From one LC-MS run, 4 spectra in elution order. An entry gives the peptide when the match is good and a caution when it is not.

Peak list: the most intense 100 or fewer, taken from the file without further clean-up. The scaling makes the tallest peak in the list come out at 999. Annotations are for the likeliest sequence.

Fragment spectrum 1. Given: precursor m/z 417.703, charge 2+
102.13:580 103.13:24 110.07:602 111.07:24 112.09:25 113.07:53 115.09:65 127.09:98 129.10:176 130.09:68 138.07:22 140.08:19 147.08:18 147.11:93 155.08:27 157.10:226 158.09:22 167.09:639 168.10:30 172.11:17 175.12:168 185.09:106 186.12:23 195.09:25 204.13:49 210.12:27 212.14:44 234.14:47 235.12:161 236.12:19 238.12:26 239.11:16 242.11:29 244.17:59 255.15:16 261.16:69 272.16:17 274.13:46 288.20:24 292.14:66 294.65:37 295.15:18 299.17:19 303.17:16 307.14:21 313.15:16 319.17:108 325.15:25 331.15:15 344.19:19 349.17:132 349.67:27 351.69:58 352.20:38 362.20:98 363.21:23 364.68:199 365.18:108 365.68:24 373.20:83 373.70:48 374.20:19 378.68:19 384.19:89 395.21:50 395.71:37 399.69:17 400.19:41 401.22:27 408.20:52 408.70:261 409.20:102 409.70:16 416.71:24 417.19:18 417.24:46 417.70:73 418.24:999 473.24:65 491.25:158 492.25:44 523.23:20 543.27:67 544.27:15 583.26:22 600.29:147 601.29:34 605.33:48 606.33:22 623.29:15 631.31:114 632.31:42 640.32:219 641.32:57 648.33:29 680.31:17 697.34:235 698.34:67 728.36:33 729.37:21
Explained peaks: 110.07 H immonium, 111.07 H immonium 13C, 112.09 R-17 immonium, 158.09 y1-17, 175.12 y1, 235.12 b2, 236.12 b2 13C, 242.11 internal PGS, 274.13 b3-18, 292.14 b3, 349.17 y6^2, 349.67 y6^2 13C, 408.70 p-18^2, 409.20 p-18^2 13C, 409.70 p-18^2 13C2, 417.70 p^2, 523.23 internal PGSSH[Carbamidomethyl], 543.27 y4, 544.27 y4 13C, 583.26 y5-17, 600.29 y5, 601.29 y5 13C, 680.31 y6-17, 697.34 y6, 698.34 y6 13C
Best candidate: HPGSSH[Carbamidomethyl]R
Probability: 0.55
Runners-up: nothing close

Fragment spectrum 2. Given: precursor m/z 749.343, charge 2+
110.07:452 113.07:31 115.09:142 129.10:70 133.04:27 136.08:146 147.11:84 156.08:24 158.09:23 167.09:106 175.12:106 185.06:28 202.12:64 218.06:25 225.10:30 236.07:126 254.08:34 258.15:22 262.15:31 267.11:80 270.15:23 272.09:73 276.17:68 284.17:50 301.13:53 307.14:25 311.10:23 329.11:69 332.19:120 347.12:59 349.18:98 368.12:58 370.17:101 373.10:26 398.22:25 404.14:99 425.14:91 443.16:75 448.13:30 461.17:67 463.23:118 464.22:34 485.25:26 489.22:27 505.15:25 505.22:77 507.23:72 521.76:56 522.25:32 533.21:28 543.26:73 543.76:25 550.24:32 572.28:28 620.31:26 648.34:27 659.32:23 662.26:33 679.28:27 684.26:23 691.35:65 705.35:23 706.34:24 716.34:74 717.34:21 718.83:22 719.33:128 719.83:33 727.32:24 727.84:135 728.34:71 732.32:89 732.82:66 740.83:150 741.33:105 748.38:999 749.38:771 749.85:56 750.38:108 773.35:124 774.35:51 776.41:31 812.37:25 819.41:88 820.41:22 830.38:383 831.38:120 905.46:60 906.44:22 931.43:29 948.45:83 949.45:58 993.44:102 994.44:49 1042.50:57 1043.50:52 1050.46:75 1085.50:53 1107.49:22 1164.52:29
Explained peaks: 110.07 H immonium, 158.09 y1-17, 175.12 y1, 262.15 y2, 349.18 y3, 464.22 y4, 485.25 internal EQAR, 543.26 y9^2, 543.76 y9^2 13C, 620.31 y5, 691.35 y6, 819.41 y7, 820.41 y7 13C, 931.43 y8-17, 948.45 y8, 949.45 y8 13C, 1085.50 y9
Best candidate: Q[Deamidated]GSHHEQARDSSR at M+2
Probability: 0.55
Runners-up: QGSHHEQARDSSR at M+3 0.35
From protein: Filaggrin (FLG, P20930)

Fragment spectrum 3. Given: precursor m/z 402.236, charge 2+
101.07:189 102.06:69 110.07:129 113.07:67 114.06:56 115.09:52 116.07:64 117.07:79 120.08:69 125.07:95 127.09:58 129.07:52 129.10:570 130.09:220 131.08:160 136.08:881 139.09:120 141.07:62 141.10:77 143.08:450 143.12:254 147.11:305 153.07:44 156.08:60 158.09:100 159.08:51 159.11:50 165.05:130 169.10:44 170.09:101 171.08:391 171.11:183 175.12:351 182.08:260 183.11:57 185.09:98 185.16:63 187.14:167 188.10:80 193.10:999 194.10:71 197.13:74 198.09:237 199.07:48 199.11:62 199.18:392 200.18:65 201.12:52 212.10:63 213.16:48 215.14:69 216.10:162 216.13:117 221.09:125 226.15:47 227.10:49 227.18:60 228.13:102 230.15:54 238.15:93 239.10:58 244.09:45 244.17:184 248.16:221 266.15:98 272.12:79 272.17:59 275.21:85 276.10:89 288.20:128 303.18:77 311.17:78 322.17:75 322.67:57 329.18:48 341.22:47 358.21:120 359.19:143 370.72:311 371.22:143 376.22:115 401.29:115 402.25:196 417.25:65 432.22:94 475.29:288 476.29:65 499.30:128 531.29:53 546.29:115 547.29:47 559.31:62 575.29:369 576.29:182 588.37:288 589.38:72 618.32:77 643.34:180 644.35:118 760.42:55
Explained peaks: 101.07 Q immonium, 129.10 y1-18, 130.09 y1-17, 147.11 y1, 188.10 a2, 198.09 b2-18, 216.10 b2, 230.15 y2-18, 248.16 y2, 311.17 b3-18, 329.18 b3, 358.21 y3-18, 359.19 y3-17, 376.22 y3, 475.29 y4, 476.29 y4 13C, 588.37 y5, 589.38 y5 13C
Best candidate: [Carbamidomethyl]-GTLVQTK
Probability: 0.70
Runners-up: nothing close

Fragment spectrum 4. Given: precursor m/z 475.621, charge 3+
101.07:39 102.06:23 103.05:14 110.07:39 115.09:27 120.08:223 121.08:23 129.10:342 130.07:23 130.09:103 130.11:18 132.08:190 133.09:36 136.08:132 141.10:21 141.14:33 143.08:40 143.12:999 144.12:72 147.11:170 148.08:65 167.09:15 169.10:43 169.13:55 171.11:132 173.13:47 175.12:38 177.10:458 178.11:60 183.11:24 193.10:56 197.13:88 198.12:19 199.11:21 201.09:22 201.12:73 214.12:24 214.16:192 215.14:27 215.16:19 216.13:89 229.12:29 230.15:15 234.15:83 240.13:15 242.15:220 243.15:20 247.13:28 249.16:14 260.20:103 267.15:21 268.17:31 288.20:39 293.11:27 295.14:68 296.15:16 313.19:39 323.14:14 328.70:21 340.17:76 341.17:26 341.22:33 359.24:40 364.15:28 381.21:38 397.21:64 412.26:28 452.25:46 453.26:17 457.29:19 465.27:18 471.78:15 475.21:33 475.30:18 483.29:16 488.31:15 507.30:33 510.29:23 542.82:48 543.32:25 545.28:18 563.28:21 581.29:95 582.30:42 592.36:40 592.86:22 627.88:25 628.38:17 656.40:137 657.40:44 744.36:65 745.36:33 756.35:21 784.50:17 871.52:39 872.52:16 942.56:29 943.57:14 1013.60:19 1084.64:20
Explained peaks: 102.06 E immonium, 115.09 internal AA-28, 129.10 y1-18, 130.09 y1-17, 130.11 y1-18 13C, 141.10 internal PA-28, 143.08 internal AA, 143.12 a1, 144.12 a1 13C, 147.11 y1, 169.10 internal PA, 171.11 b1, 198.12 internal SK-18, 201.12 internal VE-28, 214.12 internal AAA, 214.16 a2, 215.16 a2 13C, 216.13 internal SK, 229.12 internal VE, 242.15 b2, 243.15 b2 13C, 260.20 y2, 268.17 internal PAV, 313.19 internal SKP, 328.70 y6^2, 341.22 b3, 397.21 internal PAVE, 412.26 b4, 471.78 y9^2, 483.29 b5, 488.31 y4, 507.30 y10^2, 510.29 b11-17^2, 542.82 y11^2, 543.32 y11^2 13C, 592.36 y12^2, 592.86 y12^2 13C, 627.88 y13^2, 628.38 y13^2 13C, 656.40 y6, 657.40 y6 13C, 784.50 y7, 871.52 y8, 872.52 y8 13C, 942.56 y9, 943.57 y9 13C, 1013.60 y10, 1084.64 y11
Best candidate: [Carbamidomethyl]-IAVAAASKPAVEIK
Probability: 0.85
Runners-up: nothing close
Elemental formula: C64H113N17O19
From protein: Cellular retinoic acid-binding protein 2 (CRABP2, P29373)
Location: 32-45

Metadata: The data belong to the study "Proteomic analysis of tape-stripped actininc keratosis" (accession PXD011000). The analysed material came from Homo sapiens. The study evaluates tape stripping of the stratum corneum as a non-invasive way to profile the skin proteome in actinic keratosis. Tape strips from lesional and normal skin of five patients were analysed by label-free LC-MS/MS, each in two technical replicate injections. Experimental condition: material: skin stratum corneum (tape strip); clinical group: actinic keratosis lesion. Protein cleavage by trypsin. The fragmentation method was HCD, and the measurements were made on Q Exactive.